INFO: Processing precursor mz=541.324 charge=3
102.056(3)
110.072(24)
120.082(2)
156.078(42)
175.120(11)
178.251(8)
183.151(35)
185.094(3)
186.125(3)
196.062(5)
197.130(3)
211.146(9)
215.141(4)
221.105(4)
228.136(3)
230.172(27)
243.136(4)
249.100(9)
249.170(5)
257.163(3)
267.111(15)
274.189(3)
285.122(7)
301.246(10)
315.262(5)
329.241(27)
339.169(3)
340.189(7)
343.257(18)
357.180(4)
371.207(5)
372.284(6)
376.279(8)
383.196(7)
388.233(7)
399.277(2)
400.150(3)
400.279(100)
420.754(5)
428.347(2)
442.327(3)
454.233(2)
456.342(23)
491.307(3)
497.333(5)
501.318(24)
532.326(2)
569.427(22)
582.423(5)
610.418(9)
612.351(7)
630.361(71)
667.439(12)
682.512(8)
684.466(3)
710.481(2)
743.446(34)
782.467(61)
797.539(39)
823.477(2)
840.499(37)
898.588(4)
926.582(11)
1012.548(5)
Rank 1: [TMT6plex]-VAPLGDPIELNVR
ID confidence: 0.99
Modifications: a TMT 6/10/11-plex tag on the N-terminus; Calculated monoisotopic mass: 1620.9402 Da; Share of listed intensity explained: 65%; From protein: FeoA family protein (Dhaf_3460, B8FQ17); Residues: 44-56; Species: Desulfitobacterium hafniense; Measured neutral mass: 1620.950 Da
Interpreted peaks: imm E 102.06, y1 175.12, int. PL-CO 183.15, int. PL 211.15, int. IE-CO 215.14, int. LN 228.14, intact tag 230.17, int. IE 243.14, y2-NH3 257.16, y2 274.19, a1 301.25, b1 329.24, int. ELN-H2O 339.17, int. PIE 340.19, int. ELN 357.18, y3-NH3 371.21, a2 372.28, int. PLGD 383.20, y3 388.23, b2 400.28, y7++ 420.75, b3 497.33, y4 501.32, a4 582.42, b4 610.42, y5-H2O 612.35, y5 630.36, b5 667.44, y6 743.45, b6 782.47, y7-NH3 823.48, y7 840.50, y9 1012.55

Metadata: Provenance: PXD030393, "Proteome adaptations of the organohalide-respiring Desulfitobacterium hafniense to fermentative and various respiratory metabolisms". The biological source of the sample is Desulfitobacterium hafniense DCB-2. The proteins had been digested by trypsin. MS2 spectra: HCD, acquired on Orbitrap Fusion Lumos.